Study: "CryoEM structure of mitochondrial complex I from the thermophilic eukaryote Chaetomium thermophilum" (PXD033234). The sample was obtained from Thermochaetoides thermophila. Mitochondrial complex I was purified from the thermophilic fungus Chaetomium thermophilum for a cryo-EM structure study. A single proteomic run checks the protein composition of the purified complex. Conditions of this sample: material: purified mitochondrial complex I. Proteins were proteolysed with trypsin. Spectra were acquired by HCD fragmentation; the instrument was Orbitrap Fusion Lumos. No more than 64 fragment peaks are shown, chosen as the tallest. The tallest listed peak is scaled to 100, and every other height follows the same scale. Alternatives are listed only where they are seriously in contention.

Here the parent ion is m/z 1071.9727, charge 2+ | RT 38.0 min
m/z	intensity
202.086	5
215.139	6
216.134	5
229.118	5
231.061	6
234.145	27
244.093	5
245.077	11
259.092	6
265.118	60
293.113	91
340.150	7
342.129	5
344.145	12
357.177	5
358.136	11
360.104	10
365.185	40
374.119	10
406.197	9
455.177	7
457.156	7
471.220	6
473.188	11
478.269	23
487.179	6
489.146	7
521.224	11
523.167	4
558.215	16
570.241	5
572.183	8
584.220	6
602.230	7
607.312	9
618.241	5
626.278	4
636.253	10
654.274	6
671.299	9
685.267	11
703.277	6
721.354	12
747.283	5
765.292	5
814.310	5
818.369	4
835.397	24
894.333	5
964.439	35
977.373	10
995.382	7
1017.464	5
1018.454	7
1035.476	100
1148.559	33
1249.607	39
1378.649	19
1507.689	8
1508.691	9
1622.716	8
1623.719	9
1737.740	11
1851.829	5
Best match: YELDDEETIAENNEIMSK (99%)
Precursor error: -0.1 ppm
Explained intensity: 86%
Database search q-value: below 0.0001
Protein match: Septin-like protein (CTHT_0032480, G0S572)
Position in protein: 387-404
Organism: Chaetomium thermophilum
Precursor neutral mass: 2141.931 Da
Assignments:
* 234.145 = y(2)+
* 365.185 = y(3)+
* 478.269 = y(4)+
* 607.312 = y(5)+
* 721.354 = y(6)+
* 835.397 = y(7)+
* 964.439 = y(8)+
* 1035.476 = y(9)+
* 1148.559 = y(10)+
* 1249.607 = y(11)+
* 1378.649 = y(12)+
* 1507.689 = y(13)+
* 1622.716 = y(14)+
* 1737.740 = y(15)+
* 293.113 = b(2)+
* 406.197 = b(3)+
* 521.224 = b(4)+
* 636.253 = b(5)+
* 765.292 = b(6)+
* 894.333 = b(7)+
* 995.382 = b(8)+
* 216.134 = y(2)-H2O+
* 818.369 = y(7)-NH3+
* 1017.464 = y(9)-H2O+
* 1018.454 = y(9)-NH3+
* 618.241 = b(5)-H2O+
* 747.283 = b(6)-H2O+
* 977.373 = b(8)-H2O+
* 265.118 = a(2)+
* 215.139 = internal TI
* 229.118 = internal LD
* 231.061 = internal DD
* 244.093 = internal EN
* 245.077 = internal DE
* 259.092 = internal EE
* 344.145 = internal LDD
* 357.177 = internal NEI
* 358.136 = internal ENN
* 360.104 = internal DDE
* 374.119 = internal DEE
* 471.220 = internal NNEI
* 473.188 = internal ELDD
* 487.179 = internal ENNE
* 489.146 = internal DDEE
* 1508.691 = y(13)+ 13C
* 1623.719 = y(14)+ 13C